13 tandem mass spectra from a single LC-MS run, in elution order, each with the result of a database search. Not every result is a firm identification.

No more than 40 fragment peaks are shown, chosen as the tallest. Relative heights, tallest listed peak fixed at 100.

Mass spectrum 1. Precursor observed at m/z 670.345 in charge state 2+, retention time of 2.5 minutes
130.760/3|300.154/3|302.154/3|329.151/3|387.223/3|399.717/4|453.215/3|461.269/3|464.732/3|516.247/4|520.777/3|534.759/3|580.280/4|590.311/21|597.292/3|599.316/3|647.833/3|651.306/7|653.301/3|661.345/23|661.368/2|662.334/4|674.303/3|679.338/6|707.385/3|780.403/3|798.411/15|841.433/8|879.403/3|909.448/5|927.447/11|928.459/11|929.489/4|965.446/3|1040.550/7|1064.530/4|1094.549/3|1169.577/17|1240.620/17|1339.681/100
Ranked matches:
1. VAEIEHAEK[Carbamidomethyl]EK	0.65
2. VAEIEHAEKE[Carbamidomethyl]K	0.10
Too few site-determining ions to place the modification firmly.
Observed mass: 1338.675 Da
Marked peaks, assuming the first:
130.760/3 (unknown)|300.154/3 (b(3))|302.154/3 (unknown)|329.151/3 (unknown)|387.223/3 (unknown)|399.717/4 (unknown)|453.215/3 (unknown)|461.269/3 (y(3))|464.732/3 (unknown)|516.247/4 (unknown)|520.777/3 (y(8)^2)|534.759/3 (unknown)|580.280/4 (unknown)|590.311/21 (y(4))|597.292/3 (b(10)^2)|599.316/3 (unknown)|647.833/3 (unknown)|651.306/7 (unknown)|653.301/3 (unknown)|661.345/23 (y(5))|661.368/2 (unknown)|662.334/4 (unknown)|674.303/3 (unknown)|679.338/6 (b(6))|707.385/3 (unknown)|780.403/3 (y(6)-H2O)|798.411/15 (y(6))|841.433/8 (unknown)|879.403/3 (unknown)|909.448/5 (y(7)-H2O)|927.447/11 (y(7))|928.459/11 (unknown)|929.489/4 (unknown)|965.446/3 (unknown)|1040.550/7 (y(8))|1064.530/4 (b(9))|1094.549/3 (unknown)|1169.577/17 (y(9))|1240.620/17 (y(10))|1339.681/100 (prec)

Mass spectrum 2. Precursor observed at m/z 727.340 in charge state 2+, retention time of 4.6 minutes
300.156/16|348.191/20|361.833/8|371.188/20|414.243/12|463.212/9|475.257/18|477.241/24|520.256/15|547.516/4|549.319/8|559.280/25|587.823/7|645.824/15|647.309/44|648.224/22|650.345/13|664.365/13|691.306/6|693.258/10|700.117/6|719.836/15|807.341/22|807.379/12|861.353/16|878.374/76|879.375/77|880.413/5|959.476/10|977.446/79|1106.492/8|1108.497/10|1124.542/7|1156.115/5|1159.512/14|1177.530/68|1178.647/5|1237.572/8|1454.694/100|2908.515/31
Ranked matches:
1. YLAEVAC[Carbamidomethyl]GDD[Carbamidomethyl]RK	0.65
Observed mass: 1452.665 Da
Marked peaks:
300.156/16 (internal AEV)|348.191/20 (b(3))|361.833/8 (unknown)|371.188/20 (unknown)|414.243/12 (unknown)|463.212/9 (unknown)|475.257/18 (y(3))|477.241/24 (b(4))|520.256/15 (unknown)|547.516/4 (unknown)|549.319/8 (unknown)|559.280/25 (unknown)|587.823/7 (unknown)|645.824/15 (unknown)|647.309/44 (y(5))|648.224/22 (unknown)|650.345/13 (unknown)|664.365/13 (unknown)|691.306/6 (unknown)|693.258/10 (unknown)|700.117/6 (unknown)|719.836/15 (unknown)|807.341/22 (y(6))|807.379/12 (b(7))|861.353/16 (y(7)-NH3)|878.374/76 (y(7))|879.375/77 (y(7) iso1)|880.413/5 (unknown)|959.476/10 (unknown)|977.446/79 (y(8))|1106.492/8 (y(9))|1108.497/10 (unknown)|1124.542/7 (unknown)|1156.115/5 (unknown)|1159.512/14 (y(10)-H2O)|1177.530/68 (y(10))|1178.647/5 (unknown)|1237.572/8 (unknown)|1454.694/100 (unknown)|2908.515/31 (unknown)

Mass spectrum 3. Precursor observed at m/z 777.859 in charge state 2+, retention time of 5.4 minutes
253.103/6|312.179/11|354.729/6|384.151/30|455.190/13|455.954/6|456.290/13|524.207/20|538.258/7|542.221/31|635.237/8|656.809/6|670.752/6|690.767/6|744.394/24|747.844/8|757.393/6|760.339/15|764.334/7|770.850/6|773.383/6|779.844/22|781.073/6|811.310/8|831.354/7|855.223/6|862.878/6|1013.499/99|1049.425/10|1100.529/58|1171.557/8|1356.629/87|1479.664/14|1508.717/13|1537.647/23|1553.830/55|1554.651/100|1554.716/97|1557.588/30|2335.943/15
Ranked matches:
1. [Carbamidomethyl]-DPNASPGDAGEQAIR	0.30
2. D[Carbamidomethyl]PNASPGDAGEQAIR	0.05
Too few site-determining ions to place the modification firmly.
Observed mass: 1553.703 Da
Marked peaks, assuming the first:
253.103/6 (unknown)|312.179/11 (unknown)|354.729/6 (unknown)|384.151/30 (b(3))|455.190/13 (b(4))|455.954/6 (unknown)|456.290/13 (unknown)|524.207/20 (b(5)-H2O)|538.258/7 (unknown)|542.221/31 (b(5))|635.237/8 (unknown)|656.809/6 (unknown)|670.752/6 (unknown)|690.767/6 (unknown)|744.394/24 (y(7))|747.844/8 (unknown)|757.393/6 (unknown)|760.339/15 (unknown)|764.334/7 (unknown)|770.850/6 (unknown)|773.383/6 (unknown)|779.844/22 (unknown)|781.073/6 (unknown)|811.310/8 (b(8))|831.354/7 (unknown)|855.223/6 (unknown)|862.878/6 (unknown)|1013.499/99 (y(10))|1049.425/10 (unknown)|1100.529/58 (y(11))|1171.557/8 (y(12))|1356.629/87 (unknown)|1479.664/14 (unknown)|1508.717/13 (unknown)|1537.647/23 (unknown)|1553.830/55 (unknown)|1554.651/100 (unknown)|1554.716/97 (prec)|1557.588/30 (unknown)|2335.943/15 (unknown)

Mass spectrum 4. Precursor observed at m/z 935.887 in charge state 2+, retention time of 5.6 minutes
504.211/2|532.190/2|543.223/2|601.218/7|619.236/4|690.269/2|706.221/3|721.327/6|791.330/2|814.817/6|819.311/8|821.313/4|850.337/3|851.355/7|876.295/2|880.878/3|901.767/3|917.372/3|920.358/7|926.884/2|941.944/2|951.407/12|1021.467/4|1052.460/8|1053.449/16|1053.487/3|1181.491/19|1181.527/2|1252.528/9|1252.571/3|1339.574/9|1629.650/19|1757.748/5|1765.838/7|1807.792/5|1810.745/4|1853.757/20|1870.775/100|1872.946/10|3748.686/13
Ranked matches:
1. IEC[Carbamidomethyl]ESAETTED[Carbamidomethyl]C[Carbamidomethyl]IEK	0.35
2. IEC[Carbamidomethyl]ESAETTEDC[Carbamidomethyl]IE[Carbamidomethyl]K	0.30
Too few site-determining ions to place the modification firmly.
Observed mass: 1869.759 Da
Marked peaks, assuming the first:
504.211/2 (unknown)|532.190/2 (unknown)|543.223/2 (unknown)|601.218/7 (b(5)-H2O)|619.236/4 (b(5))|690.269/2 (b(6))|706.221/3 (unknown)|721.327/6 (y(5))|791.330/2 (unknown)|814.817/6 (y(13)^2)|819.311/8 (b(7))|821.313/4 (unknown)|850.337/3 (unknown)|851.355/7 (unknown)|876.295/2 (unknown)|880.878/3 (unknown)|901.767/3 (unknown)|917.372/3 (unknown)|920.358/7 (b(8))|926.884/2 (prec-H2O^2)|941.944/2 (unknown)|951.407/12 (y(7))|1021.467/4 (unknown)|1052.460/8 (y(8))|1053.449/16 (unknown)|1053.487/3 (unknown)|1181.491/19 (y(9))|1181.527/2 (unknown)|1252.528/9 (y(10))|1252.571/3 (unknown)|1339.574/9 (y(11))|1629.650/19 (unknown)|1757.748/5 (unknown)|1765.838/7 (unknown)|1807.792/5 (unknown)|1810.745/4 (unknown)|1853.757/20 (unknown)|1870.775/100 (unknown)|1872.946/10 (unknown)|3748.686/13 (unknown)

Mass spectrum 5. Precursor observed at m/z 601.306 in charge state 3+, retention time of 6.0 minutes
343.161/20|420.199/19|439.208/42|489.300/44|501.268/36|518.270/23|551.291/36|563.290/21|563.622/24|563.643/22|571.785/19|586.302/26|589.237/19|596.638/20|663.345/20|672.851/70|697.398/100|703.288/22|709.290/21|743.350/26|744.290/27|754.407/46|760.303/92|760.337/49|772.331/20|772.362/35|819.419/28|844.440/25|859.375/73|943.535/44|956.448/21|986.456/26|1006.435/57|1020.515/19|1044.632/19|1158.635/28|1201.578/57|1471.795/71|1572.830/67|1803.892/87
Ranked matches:
1. NDTKED[Carbamidomethyl]VFVHQTAIK	0.20
2. NDTKE[Carbamidomethyl]DVFVHQTAIK	0.15
3. ND[Carbamidomethyl]TKEDVFVHQTAIK	0.15
4. NDTK[Carbamidomethyl]EDVFVHQTAIK	0.10
Too few site-determining ions to place the modification firmly.
Observed mass: 1800.896 Da
Marked peaks, assuming the first:
343.161/20 (unknown)|420.199/19 (unknown)|439.208/42 (unknown)|489.300/44 (unknown)|501.268/36 (unknown)|518.270/23 (unknown)|551.291/36 (unknown)|563.290/21 (y(14)^3)|563.622/24 (y(14)^3 iso1)|563.643/22 (unknown)|571.785/19 (unknown)|586.302/26 (unknown)|589.237/19 (unknown)|596.638/20 (unknown)|663.345/20 (y(11)-H2O^2)|672.851/70 (unknown)|697.398/100 (y(6))|703.288/22 (unknown)|709.290/21 (unknown)|743.350/26 (unknown)|744.290/27 (unknown)|754.407/46 (unknown)|760.303/92 (b(6))|760.337/49 (unknown)|772.331/20 (unknown)|772.362/35 (unknown)|819.419/28 (unknown)|844.440/25 (y(14)^2)|859.375/73 (b(7))|943.535/44 (y(8))|956.448/21 (unknown)|986.456/26 (unknown)|1006.435/57 (b(8))|1020.515/19 (unknown)|1044.632/19 (unknown)|1158.635/28 (unknown)|1201.578/57 (unknown)|1471.795/71 (y(12))|1572.830/67 (y(13))|1803.892/87 (unknown)

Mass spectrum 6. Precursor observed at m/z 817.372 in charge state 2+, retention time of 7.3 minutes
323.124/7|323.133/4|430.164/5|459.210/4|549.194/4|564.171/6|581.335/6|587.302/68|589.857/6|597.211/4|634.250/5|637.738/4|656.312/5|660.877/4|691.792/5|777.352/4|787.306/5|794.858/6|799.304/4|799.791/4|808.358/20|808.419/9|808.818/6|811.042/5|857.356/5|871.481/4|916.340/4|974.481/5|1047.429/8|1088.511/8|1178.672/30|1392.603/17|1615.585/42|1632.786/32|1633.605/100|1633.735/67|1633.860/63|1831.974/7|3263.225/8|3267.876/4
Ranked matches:
1. [Carbamidomethyl]-LASGC[Carbamidomethyl]DGSEIPDEVK	0.40
Observed mass: 1632.729 Da
Marked peaks:
323.124/7 (unknown)|323.133/4 (unknown)|430.164/5 (unknown)|459.210/4 (unknown)|549.194/4 (unknown)|564.171/6 (unknown)|581.335/6 (unknown)|587.302/68 (y(5))|589.857/6 (unknown)|597.211/4 (unknown)|634.250/5 (unknown)|637.738/4 (unknown)|656.312/5 (unknown)|660.877/4 (unknown)|691.792/5 (unknown)|777.352/4 (unknown)|787.306/5 (b(8)-H2O)|794.858/6 (unknown)|799.304/4 (unknown)|799.791/4 (unknown)|808.358/20 (prec-H2O^2)|808.419/9 (unknown)|808.818/6 (unknown)|811.042/5 (unknown)|857.356/5 (unknown)|871.481/4 (unknown)|916.340/4 (b(9)-H2O)|974.481/5 (unknown)|1047.429/8 (b(10))|1088.511/8 (y(10))|1178.672/30 (unknown)|1392.603/17 (y(13))|1615.585/42 (unknown)|1632.786/32 (unknown)|1633.605/100 (unknown)|1633.735/67 (prec)|1633.860/63 (unknown)|1831.974/7 (unknown)|3263.225/8 (unknown)|3267.876/4 (unknown)

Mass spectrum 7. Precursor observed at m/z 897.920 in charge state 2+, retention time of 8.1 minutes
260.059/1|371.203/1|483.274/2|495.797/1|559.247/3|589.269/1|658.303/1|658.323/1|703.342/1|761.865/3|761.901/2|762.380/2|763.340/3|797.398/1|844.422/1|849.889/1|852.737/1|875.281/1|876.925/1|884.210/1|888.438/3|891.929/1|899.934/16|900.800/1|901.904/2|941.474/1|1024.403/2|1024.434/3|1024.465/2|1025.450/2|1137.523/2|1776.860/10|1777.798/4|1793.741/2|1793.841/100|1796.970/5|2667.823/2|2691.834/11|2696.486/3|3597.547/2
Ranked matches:
1. [Carbamidomethyl]-IVC[Carbamidomethyl]EVLSSDHDGGPPR	0.35
Observed mass: 1793.825 Da
Marked peaks:
260.059/1 (unknown)|371.203/1 (unknown)|483.274/2 (y(5))|495.797/1 (unknown)|559.247/3 (b(4))|589.269/1 (unknown)|658.303/1 (unknown)|658.323/1 (b(5))|703.342/1 (unknown)|761.865/3 (unknown)|761.901/2 (unknown)|762.380/2 (unknown)|763.340/3 (y(14)^2)|797.398/1 (unknown)|844.422/1 (unknown)|849.889/1 (unknown)|852.737/1 (unknown)|875.281/1 (unknown)|876.925/1 (unknown)|884.210/1 (unknown)|888.438/3 (unknown)|891.929/1 (unknown)|899.934/16 (unknown)|900.800/1 (unknown)|901.904/2 (unknown)|941.474/1 (unknown)|1024.403/2 (unknown)|1024.434/3 (y(10))|1024.465/2 (unknown)|1025.450/2 (unknown)|1137.523/2 (y(11))|1776.860/10 (unknown)|1777.798/4 (unknown)|1793.741/2 (unknown)|1793.841/100 (unknown)|1796.970/5 (unknown)|2667.823/2 (unknown)|2691.834/11 (unknown)|2696.486/3 (unknown)|3597.547/2 (unknown)

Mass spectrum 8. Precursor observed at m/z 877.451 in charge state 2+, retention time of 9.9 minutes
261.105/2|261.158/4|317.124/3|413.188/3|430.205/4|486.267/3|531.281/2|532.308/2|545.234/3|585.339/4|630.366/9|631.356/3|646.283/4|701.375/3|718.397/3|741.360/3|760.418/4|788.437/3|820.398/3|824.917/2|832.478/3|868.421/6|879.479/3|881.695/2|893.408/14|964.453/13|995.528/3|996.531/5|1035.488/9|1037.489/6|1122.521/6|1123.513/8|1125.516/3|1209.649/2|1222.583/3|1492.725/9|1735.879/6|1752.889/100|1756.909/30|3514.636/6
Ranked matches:
1. [Carbamidomethyl]-C[Carbamidomethyl]VLDTINQGHATVIR	0.40
Observed mass: 1752.887 Da
Marked peaks:
261.105/2 (unknown)|261.158/4 (unknown)|317.124/3 (b(2))|413.188/3 (unknown)|430.205/4 (b(3))|486.267/3 (unknown)|531.281/2 (unknown)|532.308/2 (unknown)|545.234/3 (b(4))|585.339/4 (unknown)|630.366/9 (unknown)|631.356/3 (unknown)|646.283/4 (b(5))|701.375/3 (unknown)|718.397/3 (unknown)|741.360/3 (b(6)-H2O)|760.418/4 (y(14)-NH3^2)|788.437/3 (unknown)|820.398/3 (unknown)|824.917/2 (unknown)|832.478/3 (unknown)|868.421/6 (unknown)|879.479/3 (unknown)|881.695/2 (unknown)|893.408/14 (unknown)|964.453/13 (unknown)|995.528/3 (y(9))|996.531/5 (unknown)|1035.488/9 (unknown)|1037.489/6 (unknown)|1122.521/6 (unknown)|1123.513/8 (unknown)|1125.516/3 (unknown)|1209.649/2 (y(11))|1222.583/3 (unknown)|1492.725/9 (unknown)|1735.879/6 (unknown)|1752.889/100 (unknown)|1756.909/30 (unknown)|3514.636/6 (unknown)

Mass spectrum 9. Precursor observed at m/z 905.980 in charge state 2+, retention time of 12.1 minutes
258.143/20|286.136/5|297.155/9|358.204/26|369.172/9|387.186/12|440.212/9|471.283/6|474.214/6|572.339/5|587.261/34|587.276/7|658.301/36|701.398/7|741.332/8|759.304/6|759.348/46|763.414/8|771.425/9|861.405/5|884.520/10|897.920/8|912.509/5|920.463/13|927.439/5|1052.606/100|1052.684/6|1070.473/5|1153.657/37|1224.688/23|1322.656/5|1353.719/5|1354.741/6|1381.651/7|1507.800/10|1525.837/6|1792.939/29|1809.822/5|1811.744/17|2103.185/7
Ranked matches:
1. [Carbamidomethyl]-DITAEATPALAQTLPGGK	0.70
Observed mass: 1809.945 Da
Marked peaks:
258.143/20 (a(2))|286.136/5 (b(2))|297.155/9 (unknown)|358.204/26 (y(4))|369.172/9 (b(3)-H2O)|387.186/12 (b(3))|440.212/9 (b(4)-H2O)|471.283/6 (unknown)|474.214/6 (unknown)|572.339/5 (y(6))|587.261/34 (b(5))|587.276/7 (unknown)|658.301/36 (b(6))|701.398/7 (unknown)|741.332/8 (b(7)-H2O)|759.304/6 (unknown)|759.348/46 (b(7))|763.414/8 (y(16)^2)|771.425/9 (y(8))|861.405/5 (unknown)|884.520/10 (y(9))|897.920/8 (unknown)|912.509/5 (unknown)|920.463/13 (unknown)|927.439/5 (b(9))|1052.606/100 (y(11))|1052.684/6 (unknown)|1070.473/5 (unknown)|1153.657/37 (y(12))|1224.688/23 (y(13))|1322.656/5 (b(13)-H2O)|1353.719/5 (y(14))|1354.741/6 (unknown)|1381.651/7 (unknown)|1507.800/10 (y(16)-H2O)|1525.837/6 (y(16))|1792.939/29 (unknown)|1809.822/5 (unknown)|1811.744/17 (unknown)|2103.185/7 (unknown)

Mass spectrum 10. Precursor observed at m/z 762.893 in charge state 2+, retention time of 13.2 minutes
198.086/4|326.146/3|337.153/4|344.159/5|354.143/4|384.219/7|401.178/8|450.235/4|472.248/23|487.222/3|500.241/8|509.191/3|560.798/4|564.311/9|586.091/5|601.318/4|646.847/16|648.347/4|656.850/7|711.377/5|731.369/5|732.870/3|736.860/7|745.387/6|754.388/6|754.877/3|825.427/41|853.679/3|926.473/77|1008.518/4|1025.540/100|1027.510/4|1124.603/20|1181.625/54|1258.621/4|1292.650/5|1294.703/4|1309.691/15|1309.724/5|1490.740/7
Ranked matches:
1. [Carbamidomethyl]-GTQGVVTNFEIFR	0.70
Observed mass: 1523.771 Da
Marked peaks:
198.086/4 (b(2)-H2O)|326.146/3 (b(3)-H2O)|337.153/4 (unknown)|344.159/5 (b(3))|354.143/4 (unknown)|384.219/7 (unknown)|401.178/8 (b(4))|450.235/4 (unknown)|472.248/23 (a(5))|487.222/3 (unknown)|500.241/8 (b(5))|509.191/3 (unknown)|560.798/4 (unknown)|564.311/9 (y(4))|586.091/5 (unknown)|601.318/4 (unknown)|646.847/16 (y(11)-NH3^2)|648.347/4 (unknown)|656.850/7 (unknown)|711.377/5 (y(5))|731.369/5 (unknown)|732.870/3 (unknown)|736.860/7 (unknown)|745.387/6 (unknown)|754.388/6 (prec-NH3^2)|754.877/3 (unknown)|825.427/41 (y(6))|853.679/3 (unknown)|926.473/77 (y(7))|1008.518/4 (y(8)-NH3)|1025.540/100 (y(8))|1027.510/4 (unknown)|1124.603/20 (y(9))|1181.625/54 (y(10))|1258.621/4 (unknown)|1292.650/5 (y(11)-NH3)|1294.703/4 (unknown)|1309.691/15 (y(11))|1309.724/5 (unknown)|1490.740/7 (unknown)

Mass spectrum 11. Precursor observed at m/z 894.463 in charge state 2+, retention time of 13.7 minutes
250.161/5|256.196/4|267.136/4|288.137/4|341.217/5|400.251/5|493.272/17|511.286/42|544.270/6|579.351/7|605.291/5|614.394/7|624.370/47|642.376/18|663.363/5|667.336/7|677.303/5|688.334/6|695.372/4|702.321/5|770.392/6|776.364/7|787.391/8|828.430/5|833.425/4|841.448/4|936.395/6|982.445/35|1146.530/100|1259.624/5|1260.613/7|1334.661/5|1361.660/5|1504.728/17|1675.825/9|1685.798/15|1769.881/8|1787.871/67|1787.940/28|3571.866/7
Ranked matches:
1. [Carbamidomethyl]-LLGSTIPLC[Carbamidomethyl]SAQWER	0.40
Observed mass: 1786.911 Da
Marked peaks:
250.161/5 (unknown)|256.196/4 (unknown)|267.136/4 (unknown)|288.137/4 (unknown)|341.217/5 (b(3))|400.251/5 (unknown)|493.272/17 (unknown)|511.286/42 (b(5)-H2O)|544.270/6 (unknown)|579.351/7 (unknown)|605.291/5 (unknown)|614.394/7 (unknown)|624.370/47 (b(6)-H2O)|642.376/18 (b(6))|663.363/5 (unknown)|667.336/7 (unknown)|677.303/5 (unknown)|688.334/6 (unknown)|695.372/4 (unknown)|702.321/5 (unknown)|770.392/6 (unknown)|776.364/7 (y(6))|787.391/8 (unknown)|828.430/5 (unknown)|833.425/4 (unknown)|841.448/4 (unknown)|936.395/6 (y(7))|982.445/35 (unknown)|1146.530/100 (y(9))|1259.624/5 (y(10))|1260.613/7 (unknown)|1334.661/5 (unknown)|1361.660/5 (unknown)|1504.728/17 (y(13))|1675.825/9 (unknown)|1685.798/15 (unknown)|1769.881/8 (unknown)|1787.871/67 (unknown)|1787.940/28 (unknown)|3571.866/7 (unknown)

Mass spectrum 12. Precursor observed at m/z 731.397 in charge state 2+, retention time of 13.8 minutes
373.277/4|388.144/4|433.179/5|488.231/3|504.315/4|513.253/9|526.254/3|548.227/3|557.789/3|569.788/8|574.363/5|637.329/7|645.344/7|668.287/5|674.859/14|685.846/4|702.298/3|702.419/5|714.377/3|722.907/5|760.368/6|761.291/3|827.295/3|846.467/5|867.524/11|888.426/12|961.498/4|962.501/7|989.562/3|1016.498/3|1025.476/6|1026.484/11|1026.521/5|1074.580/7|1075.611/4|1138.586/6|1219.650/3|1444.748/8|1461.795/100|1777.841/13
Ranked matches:
1. LPILHQDWLNGR	0.99
Monoisotopic mass: 1460.7888 Da | Explained intensity: 55% | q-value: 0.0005 | Observed mass: 1460.779 Da
Marked peaks:
373.277/4 (unknown)|388.144/4 (unknown)|433.179/5 (unknown)|488.231/3 (unknown)|504.315/4 (unknown)|513.253/9 (y(8)^2)|526.254/3 (unknown)|548.227/3 (unknown)|557.789/3 (unknown)|569.788/8 (y(9)^2)|574.363/5 (b(5))|637.329/7 (unknown)|645.344/7 (y(5))|668.287/5 (unknown)|674.859/14 (y(11)^2)|685.846/4 (unknown)|702.298/3 (unknown)|702.419/5 (b(6))|714.377/3 (unknown)|722.907/5 (unknown)|760.368/6 (y(6))|761.291/3 (unknown)|827.295/3 (unknown)|846.467/5 (unknown)|867.524/11 (unknown)|888.426/12 (y(7))|961.498/4 (unknown)|962.501/7 (unknown)|989.562/3 (unknown)|1016.498/3 (unknown)|1025.476/6 (y(8))|1026.484/11 (unknown)|1026.521/5 (unknown)|1074.580/7 (unknown)|1075.611/4 (unknown)|1138.586/6 (y(9))|1219.650/3 (unknown)|1444.748/8 (unknown)|1461.795/100 (prec)|1777.841/13 (unknown)

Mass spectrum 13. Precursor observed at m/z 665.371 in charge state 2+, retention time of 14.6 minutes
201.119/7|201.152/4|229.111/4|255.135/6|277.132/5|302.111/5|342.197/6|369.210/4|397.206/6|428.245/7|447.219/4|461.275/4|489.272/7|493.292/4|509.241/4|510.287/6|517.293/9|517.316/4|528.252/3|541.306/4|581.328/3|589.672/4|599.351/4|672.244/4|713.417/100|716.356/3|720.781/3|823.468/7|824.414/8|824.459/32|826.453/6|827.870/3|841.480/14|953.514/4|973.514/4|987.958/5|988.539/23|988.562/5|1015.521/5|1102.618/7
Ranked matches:
1. DLLFQPVAE[Carbamidomethyl]LK	0.35
Observed mass: 1328.727 Da
Marked peaks:
201.119/7 (a(2))|201.152/4 (unknown)|229.111/4 (unknown)|255.135/6 (unknown)|277.132/5 (unknown)|302.111/5 (unknown)|342.197/6 (b(3))|369.210/4 (unknown)|397.206/6 (unknown)|428.245/7 (y(3)-H2O)|447.219/4 (unknown)|461.275/4 (a(4))|489.272/7 (b(4))|493.292/4 (unknown)|509.241/4 (unknown)|510.287/6 (unknown)|517.293/9 (y(4))|517.316/4 (unknown)|528.252/3 (unknown)|541.306/4 (unknown)|581.328/3 (unknown)|589.672/4 (unknown)|599.351/4 (y(5)-NH3)|672.244/4 (unknown)|713.417/100 (y(6))|716.356/3 (unknown)|720.781/3 (unknown)|823.468/7 (y(7)-H2O)|824.414/8 (unknown)|824.459/32 (y(7)-NH3)|826.453/6 (unknown)|827.870/3 (unknown)|841.480/14 (y(7))|953.514/4 (unknown)|973.514/4 (unknown)|987.958/5 (unknown)|988.539/23 (y(8))|988.562/5 (unknown)|1015.521/5 (unknown)|1102.618/7 (unknown)

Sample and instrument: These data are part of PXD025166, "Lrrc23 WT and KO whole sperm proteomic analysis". The origin of the sample is Mus musculus. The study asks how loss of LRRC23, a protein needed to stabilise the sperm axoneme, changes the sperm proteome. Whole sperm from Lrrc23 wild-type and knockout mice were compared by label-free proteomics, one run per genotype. Conditions of this sample: material: sperm; genotype: wild type; extract: urea lysate, trypsin digest. The sample was digested using trypsin. Source instrument: timsTOF Pro.